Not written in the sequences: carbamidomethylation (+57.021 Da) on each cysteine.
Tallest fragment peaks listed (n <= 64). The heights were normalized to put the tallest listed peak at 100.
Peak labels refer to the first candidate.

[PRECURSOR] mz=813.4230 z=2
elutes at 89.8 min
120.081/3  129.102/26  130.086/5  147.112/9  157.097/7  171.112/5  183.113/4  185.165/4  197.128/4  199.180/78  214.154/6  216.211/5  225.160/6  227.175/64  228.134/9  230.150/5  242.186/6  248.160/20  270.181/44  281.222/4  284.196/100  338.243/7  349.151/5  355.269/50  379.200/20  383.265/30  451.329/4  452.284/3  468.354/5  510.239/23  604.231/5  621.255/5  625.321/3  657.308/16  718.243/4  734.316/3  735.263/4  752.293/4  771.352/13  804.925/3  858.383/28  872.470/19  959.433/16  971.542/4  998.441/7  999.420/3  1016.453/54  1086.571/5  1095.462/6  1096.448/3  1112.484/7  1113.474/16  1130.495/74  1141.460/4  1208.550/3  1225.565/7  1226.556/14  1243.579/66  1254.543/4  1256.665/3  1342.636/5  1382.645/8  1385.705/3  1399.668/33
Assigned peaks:
147.112	y1 +K
248.160	y2 +T
379.200	y3 +M
510.239	y4 +M
657.308	y5 +F
771.352	y6 +N
858.383	y7 +S
959.433	y8 +T
1016.453	y9 +G
1130.495	y10 +N
1243.579	y11 +L
1342.636	y12 +V
1399.668	y13 +G
227.175	b2 +IL
284.196	b3 +G
383.265	b4 +V
129.102	y1-H2O
130.086	y1-NH3
230.150	y2-H2O
998.441	y9-H2O
999.420	y9-NH3
1112.484	y10-H2O
1113.474	y10-NH3
1225.565	y11-H2O
1226.556	y11-NH3
1382.645	y13-NH3
199.180	a2
355.269	a4
157.097	int(GV)
171.112	int(LG)
228.134	int(LN)
270.181	int(LGV)
349.151	int(SNF)
120.081	imm(F)
Call: ILGVLNGTSNFMMTK
Reliability: confident
Chemical formula: C71H120N18O21S2 | Theoretical neutral mass: 1624.8317 Da | Precursor mass error: -0.1 ppm | Intensity explained: 86% | Bond coverage: 13 of 14 | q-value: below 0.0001 | Source protein: Homoserine dehydrogenase (IGS65_003390, A0AAX1K4B2) | Precursor neutral mass: 1624.831 Da
Likely co-fragmented peptide: QIEGLDVPLGELDTK, 2+, precursor 813.93. Ions: y8 872.470, y9 971.542, y10 1086.571, y12 1256.665, y13 1385.705

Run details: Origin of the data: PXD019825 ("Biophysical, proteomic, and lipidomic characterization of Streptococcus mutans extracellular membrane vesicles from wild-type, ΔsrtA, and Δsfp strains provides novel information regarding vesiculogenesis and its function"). Derived from Streptococcus mutans serotype C. Experimental condition: material: cytoplasmic membrane; medium: Terleckyj defined medium; genotype: wild type. Protease used: trypsin. Instrument = Q Exactive HF.